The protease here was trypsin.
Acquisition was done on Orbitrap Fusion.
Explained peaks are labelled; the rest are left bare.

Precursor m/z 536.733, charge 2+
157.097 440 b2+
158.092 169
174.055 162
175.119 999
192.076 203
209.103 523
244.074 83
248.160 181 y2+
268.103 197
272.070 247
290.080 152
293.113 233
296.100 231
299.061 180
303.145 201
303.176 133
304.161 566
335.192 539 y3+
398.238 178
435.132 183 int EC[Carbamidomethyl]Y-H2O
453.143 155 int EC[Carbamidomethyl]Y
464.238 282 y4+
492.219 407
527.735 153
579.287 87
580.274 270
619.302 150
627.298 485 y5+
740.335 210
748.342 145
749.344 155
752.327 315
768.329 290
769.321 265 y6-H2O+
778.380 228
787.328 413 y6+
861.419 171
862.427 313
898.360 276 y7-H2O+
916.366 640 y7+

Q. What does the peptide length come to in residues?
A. A total of 9 residues.

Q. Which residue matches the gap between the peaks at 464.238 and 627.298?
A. The distance between the peaks is 163.060, which fits the residue mass of tyrosine (Y), 163.063.

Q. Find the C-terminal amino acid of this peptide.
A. It is lysine (K).

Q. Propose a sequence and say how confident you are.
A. GVEC[Carbamidomethyl]YESTK
How sure: almost certain, 99%

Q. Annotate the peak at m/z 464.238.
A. For m/z 464.238, the assignment is y4+: the last 4 residues (ESTK), charge 1+.

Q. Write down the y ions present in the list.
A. y2, y3, y4, y5, y6 and y7.

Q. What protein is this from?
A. Branched-chain amino acid ABC transporter, periplasmic branched-chain amino acid binding protein, putative (SPO3291, Q5LNC1, Ruegeria pomeroyi), residues 79 to 87.

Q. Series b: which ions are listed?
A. b2.